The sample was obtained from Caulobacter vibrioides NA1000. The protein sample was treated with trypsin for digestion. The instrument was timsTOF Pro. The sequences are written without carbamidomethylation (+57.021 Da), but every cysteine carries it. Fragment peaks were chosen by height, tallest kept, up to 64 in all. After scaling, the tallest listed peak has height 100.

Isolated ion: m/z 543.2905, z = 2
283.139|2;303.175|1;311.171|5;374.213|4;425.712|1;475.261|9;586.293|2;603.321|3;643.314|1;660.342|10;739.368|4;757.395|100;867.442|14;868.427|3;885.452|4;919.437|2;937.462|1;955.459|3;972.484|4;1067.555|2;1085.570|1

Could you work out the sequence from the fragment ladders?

In neutral form, the 2+ precursor at m/z 543.2905 has a mass of 1084.566 Da.

y series, reading in from the C-terminus, initial value water plus a proton (19.018):
y2 303.175: +284.157 = perhaps Q + R (order unknown)
y3 374.213: +71.038 = A
y4 475.261: +101.048 = T
y5 603.321: +128.060 = Q
y6 660.342: +57.021 = G
y7 757.395: +97.053 = P
y8 885.452: +128.057 = Q
y9 972.484: +87.032 = S
Going from the last y ion to the whole peptide (MH+): 113.09 = L/I

From these steps alone: LSQPGQTA<gap 284.157>. L = Leu or Ile.

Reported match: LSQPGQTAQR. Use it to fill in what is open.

284.157 Da is QR, whose residues add up to 284.160.
Total: 1084.563 Da calculated, 1084.566 Da from the precursor.

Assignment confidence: confident
Ion assignments: 303.175 [y2 +QR], 374.213 [y3 +A], 475.261 [y4 +T], 603.321 [y5 +Q], 660.342 [y6 +G], 757.395 [y7 +P], 885.452 [y8 +Q], 972.484 [y9 +S], 586.293 [y5-NH3], 643.314 [y6-NH3], 867.442 [y8-H2O], 868.427 [y8-NH3], 955.459 [y9-NH3], 311.171 [b3-H2O], 1085.570 [prec], 283.139 [int. QPG]